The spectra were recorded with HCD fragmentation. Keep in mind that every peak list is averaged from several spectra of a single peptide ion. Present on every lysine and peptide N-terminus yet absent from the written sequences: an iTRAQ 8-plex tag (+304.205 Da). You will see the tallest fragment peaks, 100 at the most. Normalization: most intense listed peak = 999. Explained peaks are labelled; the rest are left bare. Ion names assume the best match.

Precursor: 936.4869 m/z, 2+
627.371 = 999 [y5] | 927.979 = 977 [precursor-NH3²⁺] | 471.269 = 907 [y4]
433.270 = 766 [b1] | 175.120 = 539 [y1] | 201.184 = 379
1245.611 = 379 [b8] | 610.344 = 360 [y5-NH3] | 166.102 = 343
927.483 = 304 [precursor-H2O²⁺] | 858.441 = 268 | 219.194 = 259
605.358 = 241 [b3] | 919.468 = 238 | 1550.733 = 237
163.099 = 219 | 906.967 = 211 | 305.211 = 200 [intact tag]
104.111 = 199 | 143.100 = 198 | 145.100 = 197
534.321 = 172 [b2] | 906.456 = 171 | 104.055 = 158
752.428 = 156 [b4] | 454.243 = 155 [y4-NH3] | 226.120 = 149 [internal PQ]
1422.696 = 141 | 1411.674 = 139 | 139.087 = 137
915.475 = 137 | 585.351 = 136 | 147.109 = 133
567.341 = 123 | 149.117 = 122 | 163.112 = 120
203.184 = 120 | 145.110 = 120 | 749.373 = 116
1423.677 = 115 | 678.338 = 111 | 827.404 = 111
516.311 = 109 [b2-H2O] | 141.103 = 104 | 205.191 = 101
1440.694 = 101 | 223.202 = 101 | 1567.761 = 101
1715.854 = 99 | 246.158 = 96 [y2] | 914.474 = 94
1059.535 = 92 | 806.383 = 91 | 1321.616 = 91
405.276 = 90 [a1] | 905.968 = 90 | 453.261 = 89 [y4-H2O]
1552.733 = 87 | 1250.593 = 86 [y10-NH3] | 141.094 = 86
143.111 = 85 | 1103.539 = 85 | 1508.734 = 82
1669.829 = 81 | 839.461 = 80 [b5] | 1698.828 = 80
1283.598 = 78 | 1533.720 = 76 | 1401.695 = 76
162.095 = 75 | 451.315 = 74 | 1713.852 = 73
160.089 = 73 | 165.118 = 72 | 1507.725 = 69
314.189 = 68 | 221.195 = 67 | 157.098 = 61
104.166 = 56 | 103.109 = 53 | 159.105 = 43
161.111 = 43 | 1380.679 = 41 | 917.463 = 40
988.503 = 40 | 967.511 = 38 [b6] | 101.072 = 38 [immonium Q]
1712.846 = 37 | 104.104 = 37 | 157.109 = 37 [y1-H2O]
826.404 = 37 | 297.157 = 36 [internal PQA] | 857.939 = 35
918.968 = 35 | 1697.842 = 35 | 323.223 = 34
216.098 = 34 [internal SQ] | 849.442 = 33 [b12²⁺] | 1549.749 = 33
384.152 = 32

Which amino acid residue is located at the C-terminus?
That is arginine (R).

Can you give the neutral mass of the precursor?
From (m/z − 1.00728) × 2 we get 1870.959 Da.

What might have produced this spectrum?
QTAFSQYDRPQAR, 99%

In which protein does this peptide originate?
Bifunctional aldehyde-alcohol dehydrogenase AdhE (adhE, P0A9Q7), residues 760 to 772.

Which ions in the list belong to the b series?
b1, b2, b3, b4, b5, b6, b8 and b12.

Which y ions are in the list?
y1, y2, y4 and y5.